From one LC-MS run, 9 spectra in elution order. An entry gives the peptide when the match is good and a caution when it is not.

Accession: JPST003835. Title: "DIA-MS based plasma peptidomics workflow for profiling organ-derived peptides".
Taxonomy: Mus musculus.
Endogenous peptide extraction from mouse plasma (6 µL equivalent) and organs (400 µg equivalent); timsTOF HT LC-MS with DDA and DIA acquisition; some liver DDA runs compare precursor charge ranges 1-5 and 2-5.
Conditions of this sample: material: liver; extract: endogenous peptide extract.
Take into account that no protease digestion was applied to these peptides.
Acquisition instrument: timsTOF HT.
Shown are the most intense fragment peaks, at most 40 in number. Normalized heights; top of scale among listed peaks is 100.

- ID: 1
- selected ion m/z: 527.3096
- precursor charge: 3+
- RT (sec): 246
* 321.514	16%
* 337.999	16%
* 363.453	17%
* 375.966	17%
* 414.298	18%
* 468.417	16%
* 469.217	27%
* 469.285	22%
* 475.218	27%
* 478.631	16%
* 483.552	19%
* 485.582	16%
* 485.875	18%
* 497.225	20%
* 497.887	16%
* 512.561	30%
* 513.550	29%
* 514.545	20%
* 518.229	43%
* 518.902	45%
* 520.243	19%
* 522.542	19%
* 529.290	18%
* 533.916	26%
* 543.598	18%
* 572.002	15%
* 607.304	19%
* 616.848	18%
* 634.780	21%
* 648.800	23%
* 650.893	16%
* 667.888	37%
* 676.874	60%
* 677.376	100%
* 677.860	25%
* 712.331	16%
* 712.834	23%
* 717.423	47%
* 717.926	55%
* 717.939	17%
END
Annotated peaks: 667.888 (b11²⁺), 676.874 (y11²⁺), 717.423 (b12²⁺), 717.926 (b12²⁺ 13C)
Candidate sequences: {"VKSTRQKQQHLVQ": "90%"}
PTMs: none; Calculated monoisotopic mass: 1578.8954 Da; Explained intensity: 19%; Taxon: Mus musculus; Neutral mass: 1578.907 Da; Residues whose order the peaks leave open: V1-K2, S3-L11

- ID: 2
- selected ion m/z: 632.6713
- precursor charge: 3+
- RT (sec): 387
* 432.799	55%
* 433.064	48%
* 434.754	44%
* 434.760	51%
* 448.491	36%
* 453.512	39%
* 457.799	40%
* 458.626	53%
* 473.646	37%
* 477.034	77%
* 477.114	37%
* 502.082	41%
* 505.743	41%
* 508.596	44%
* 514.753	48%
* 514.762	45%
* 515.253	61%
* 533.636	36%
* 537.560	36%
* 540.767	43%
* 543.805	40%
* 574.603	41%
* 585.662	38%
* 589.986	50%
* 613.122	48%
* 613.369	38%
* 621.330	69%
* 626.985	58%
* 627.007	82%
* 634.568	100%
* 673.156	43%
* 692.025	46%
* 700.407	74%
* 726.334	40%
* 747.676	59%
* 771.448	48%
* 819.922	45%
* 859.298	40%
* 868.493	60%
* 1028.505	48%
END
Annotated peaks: 434.754 (y8²⁺), 505.743 (b8-H2O²⁺), 514.753 (b8²⁺), 515.253 (b8²⁺ 13C), 626.985 (precursor-NH3³⁺), 700.407 (y6), 771.448 (y7), 819.922 (y14²⁺), 868.493 (y8), 1028.505 (b8)
Candidate sequences: {"EKRDLQEEPAPVRKNS": "90%"}
PTMs: none; Calculated monoisotopic mass: 1894.9861 Da; Explained intensity: 27%; Taxon: Mus musculus; Neutral mass: 1894.992 Da; Residues whose order the peaks leave open: E1-K2, R3-E8, P11-S16

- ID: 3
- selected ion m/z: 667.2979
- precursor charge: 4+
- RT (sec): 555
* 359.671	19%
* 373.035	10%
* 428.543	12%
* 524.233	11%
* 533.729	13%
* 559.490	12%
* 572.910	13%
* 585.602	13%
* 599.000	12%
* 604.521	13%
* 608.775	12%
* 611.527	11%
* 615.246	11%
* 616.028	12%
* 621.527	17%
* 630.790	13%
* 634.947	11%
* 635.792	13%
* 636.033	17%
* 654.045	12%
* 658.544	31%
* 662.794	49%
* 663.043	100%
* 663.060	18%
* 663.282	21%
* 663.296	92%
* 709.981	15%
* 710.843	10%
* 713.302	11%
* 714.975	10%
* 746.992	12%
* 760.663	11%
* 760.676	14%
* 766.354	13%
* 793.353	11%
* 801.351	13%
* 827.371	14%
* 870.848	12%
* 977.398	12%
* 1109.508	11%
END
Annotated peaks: 524.233 (b4-NH3), 533.729 (b9-NH3²⁺), 662.794 (precursor-H2O⁴⁺), 663.043 (precursor-NH3⁴⁺), 663.296 (precursor-NH3⁴⁺ 13C), 766.354 (b20³⁺), 1109.508 (y10)
Candidate sequences: {"QHFQHGGYQYSHSGFGQGRHYTS": "60%"}
Neutral mass: 2665.162 Da

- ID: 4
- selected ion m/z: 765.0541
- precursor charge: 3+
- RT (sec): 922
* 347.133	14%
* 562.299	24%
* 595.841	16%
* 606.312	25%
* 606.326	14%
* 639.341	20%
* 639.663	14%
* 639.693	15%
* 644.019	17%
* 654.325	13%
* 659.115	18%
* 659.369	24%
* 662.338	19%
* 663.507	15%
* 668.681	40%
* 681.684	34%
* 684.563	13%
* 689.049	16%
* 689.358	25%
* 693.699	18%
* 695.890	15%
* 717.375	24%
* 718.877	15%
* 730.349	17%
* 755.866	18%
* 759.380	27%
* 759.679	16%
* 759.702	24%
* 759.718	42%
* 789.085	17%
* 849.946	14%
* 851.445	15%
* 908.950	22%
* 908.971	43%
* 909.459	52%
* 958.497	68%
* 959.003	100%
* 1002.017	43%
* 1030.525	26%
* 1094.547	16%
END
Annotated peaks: 659.369 (b13²⁺), 759.380 (precursor-NH3³⁺), 759.718 (precursor-NH3³⁺ 13C), 851.445 (b17²⁺), 908.971 (b18²⁺), 958.497 (b19²⁺), 959.003 (b19²⁺ 13C), 1002.017 (b20²⁺), 1030.525 (b21²⁺), 1094.547 (b22²⁺)
Candidate sequences: {"LYIKRAQTGSAGADPTADVSGQS": "90%"}
PTMs: none; Calculated monoisotopic mass: 2292.1346 Da; Explained intensity: 40%; Taxon: Mus musculus; Neutral mass: 2292.140 Da; Residues whose order the peaks leave open: L1-A13, D14-A17

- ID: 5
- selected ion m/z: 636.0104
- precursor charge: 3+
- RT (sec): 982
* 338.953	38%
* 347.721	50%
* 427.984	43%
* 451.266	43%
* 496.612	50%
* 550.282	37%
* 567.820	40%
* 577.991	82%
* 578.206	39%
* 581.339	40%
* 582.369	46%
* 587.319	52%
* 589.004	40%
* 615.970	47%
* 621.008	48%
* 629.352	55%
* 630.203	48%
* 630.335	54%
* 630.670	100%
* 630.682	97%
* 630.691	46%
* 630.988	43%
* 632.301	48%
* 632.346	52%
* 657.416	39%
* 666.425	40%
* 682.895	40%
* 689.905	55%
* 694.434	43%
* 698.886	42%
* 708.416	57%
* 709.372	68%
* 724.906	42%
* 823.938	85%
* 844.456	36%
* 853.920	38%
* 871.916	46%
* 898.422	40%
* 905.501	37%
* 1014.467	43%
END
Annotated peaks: 347.721 (b6²⁺), 567.820 (b10-NH3²⁺), 581.339 (b5), 630.335 (precursor-NH3³⁺), 630.670 (precursor-NH3³⁺ 13C), 666.425 (a6), 694.434 (b6), 823.938 (b14²⁺)
Candidate sequences: {"KTTHLIAKEEMIHNLQ": "60%"}
Neutral mass: 1905.009 Da

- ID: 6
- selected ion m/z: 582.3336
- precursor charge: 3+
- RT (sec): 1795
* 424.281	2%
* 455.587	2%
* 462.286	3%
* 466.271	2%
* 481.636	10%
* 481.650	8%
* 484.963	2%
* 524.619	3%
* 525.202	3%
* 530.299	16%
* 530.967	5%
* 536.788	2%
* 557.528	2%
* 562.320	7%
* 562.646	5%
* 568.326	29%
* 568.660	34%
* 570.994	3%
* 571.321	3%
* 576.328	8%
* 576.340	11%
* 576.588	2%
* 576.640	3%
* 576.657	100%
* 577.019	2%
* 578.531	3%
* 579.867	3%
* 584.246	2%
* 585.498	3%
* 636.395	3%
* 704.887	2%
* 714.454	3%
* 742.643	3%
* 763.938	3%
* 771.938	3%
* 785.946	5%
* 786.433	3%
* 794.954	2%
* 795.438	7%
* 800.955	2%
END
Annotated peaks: 576.328 (precursor-H2O³⁺), 576.657 (precursor-NH3³⁺), 579.867 (y9²⁺), 785.946 (b12²⁺)
Candidate sequences: {"(ac)-MERQVLRLRQAFR": "60%"}
Neutral mass: 1743.979 Da

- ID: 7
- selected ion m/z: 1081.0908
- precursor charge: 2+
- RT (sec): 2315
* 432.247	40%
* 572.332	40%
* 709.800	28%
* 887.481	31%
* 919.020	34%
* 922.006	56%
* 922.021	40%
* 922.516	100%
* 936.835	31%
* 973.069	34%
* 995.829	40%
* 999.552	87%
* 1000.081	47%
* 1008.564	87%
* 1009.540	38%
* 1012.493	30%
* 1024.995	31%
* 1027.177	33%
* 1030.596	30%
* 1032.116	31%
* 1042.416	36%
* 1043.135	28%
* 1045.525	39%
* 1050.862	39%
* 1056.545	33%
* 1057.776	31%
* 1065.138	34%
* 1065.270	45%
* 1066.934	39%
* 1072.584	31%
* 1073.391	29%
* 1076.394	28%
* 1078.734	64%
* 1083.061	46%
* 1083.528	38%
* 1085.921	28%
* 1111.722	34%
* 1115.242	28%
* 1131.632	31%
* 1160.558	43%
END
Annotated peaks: 432.247 (y4), 572.332 (b5), 922.006 (b17²⁺), 999.552 (b19-NH3²⁺), 1045.525 (y10-H2O), 1072.584 (precursor-NH3²⁺)
Candidate sequences: {"TLKTQVQSVIDKASETLTAQ": "45%", "RSMRTIWVTGKGLSAREAAA": "5%"}
More than one sequence is compatible with the scan.
Neutral mass: 2160.167 Da

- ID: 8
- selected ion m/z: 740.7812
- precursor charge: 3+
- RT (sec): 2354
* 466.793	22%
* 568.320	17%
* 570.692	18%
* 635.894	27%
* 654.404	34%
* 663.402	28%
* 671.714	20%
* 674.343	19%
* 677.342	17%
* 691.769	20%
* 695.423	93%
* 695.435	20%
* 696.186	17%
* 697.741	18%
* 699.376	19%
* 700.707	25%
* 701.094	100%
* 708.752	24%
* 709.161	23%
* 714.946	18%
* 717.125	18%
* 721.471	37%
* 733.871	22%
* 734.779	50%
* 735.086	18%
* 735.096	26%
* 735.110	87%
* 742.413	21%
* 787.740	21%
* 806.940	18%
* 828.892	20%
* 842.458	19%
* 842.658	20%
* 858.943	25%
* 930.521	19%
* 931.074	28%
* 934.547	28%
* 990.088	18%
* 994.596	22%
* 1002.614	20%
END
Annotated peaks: 466.793 (b9²⁺), 635.894 (b12-NH3²⁺), 721.471 (b6), 734.779 (precursor-H2O³⁺), 735.110 (precursor-NH3³⁺), 990.088 (y19²⁺), 994.596 (b19²⁺)
Candidate sequences: {"QIPRILGPGLNKAGKFPSLLT": "60%"}
Neutral mass: 2219.322 Da

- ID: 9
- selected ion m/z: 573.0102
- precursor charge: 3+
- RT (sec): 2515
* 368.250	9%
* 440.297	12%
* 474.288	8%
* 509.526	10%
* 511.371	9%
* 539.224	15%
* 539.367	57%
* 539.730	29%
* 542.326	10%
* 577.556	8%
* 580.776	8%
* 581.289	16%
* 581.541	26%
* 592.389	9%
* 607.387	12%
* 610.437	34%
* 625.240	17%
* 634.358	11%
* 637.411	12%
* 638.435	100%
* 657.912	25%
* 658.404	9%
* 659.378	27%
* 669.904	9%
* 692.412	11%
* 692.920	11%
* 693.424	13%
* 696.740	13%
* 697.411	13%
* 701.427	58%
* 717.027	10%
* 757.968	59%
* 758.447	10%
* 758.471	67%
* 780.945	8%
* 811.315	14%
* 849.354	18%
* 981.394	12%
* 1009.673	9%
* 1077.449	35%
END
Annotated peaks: 607.387 (y11²⁺), 657.912 (y12²⁺), 692.920 (y13-NH3²⁺), 693.424 (y13-NH3²⁺ 13C), 701.427 (y13²⁺), 757.968 (y14²⁺), 758.471 (y14²⁺ 13C), 1009.673 (y9)
Candidate sequences: {"AMLSTGFKIPQKGILI": "90%"}
PTMs: none; Calculated monoisotopic mass: 1716.0008 Da; Explained intensity: 30%; Taxon: Mus musculus; Neutral mass: 1716.009 Da; Residues whose order the peaks leave open: A1-M2, G6-F7, K8-I16
Probable second peptide in the scan: GRLLVVPMDGSHWFT [z=3] - 440.297 (b4), 539.367 (b5), 638.435 (b6), 849.354 (y7), 1077.449 (y9)